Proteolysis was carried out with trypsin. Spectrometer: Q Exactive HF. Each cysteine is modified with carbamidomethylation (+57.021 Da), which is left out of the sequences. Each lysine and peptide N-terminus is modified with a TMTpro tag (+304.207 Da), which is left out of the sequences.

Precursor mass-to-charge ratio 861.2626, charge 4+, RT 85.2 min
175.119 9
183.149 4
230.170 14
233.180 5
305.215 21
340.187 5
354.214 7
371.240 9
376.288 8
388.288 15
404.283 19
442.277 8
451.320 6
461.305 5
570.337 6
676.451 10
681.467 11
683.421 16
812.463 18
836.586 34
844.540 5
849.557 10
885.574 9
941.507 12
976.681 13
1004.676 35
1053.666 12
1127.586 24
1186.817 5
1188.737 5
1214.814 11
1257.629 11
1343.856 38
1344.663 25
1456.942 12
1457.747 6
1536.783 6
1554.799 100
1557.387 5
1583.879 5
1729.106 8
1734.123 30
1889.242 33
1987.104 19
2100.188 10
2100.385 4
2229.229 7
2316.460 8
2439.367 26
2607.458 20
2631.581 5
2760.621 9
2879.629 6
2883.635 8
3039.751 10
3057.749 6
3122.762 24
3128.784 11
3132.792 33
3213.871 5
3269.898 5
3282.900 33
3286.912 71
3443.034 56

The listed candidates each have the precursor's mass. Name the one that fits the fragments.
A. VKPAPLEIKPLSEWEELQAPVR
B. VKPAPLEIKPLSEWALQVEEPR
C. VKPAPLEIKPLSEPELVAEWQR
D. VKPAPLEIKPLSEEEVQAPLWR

A; VKPAPLEIKPLSEWEELQAPVR. Per candidate, the matched b and y ions number 15 for A, 10 for B, 9 for C and 9 for D.

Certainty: almost certain, 99%
Annotated peaks:
175.119	y1
371.240	y3
442.277	y4
570.337	y5
683.421	y6
812.463	y7
941.507	y8
1127.586	y9
404.283	b1
836.586	b2
1004.676	b4
1214.814	b6
1343.856	b7
1456.942	b8
1889.242	b9
354.214	y3-NH3
1536.783	y13-NH3
376.288	a1
976.681	a4
1186.817	a6
340.187	int(PLE)
885.574	int(PLEIK)
305.215	whole tag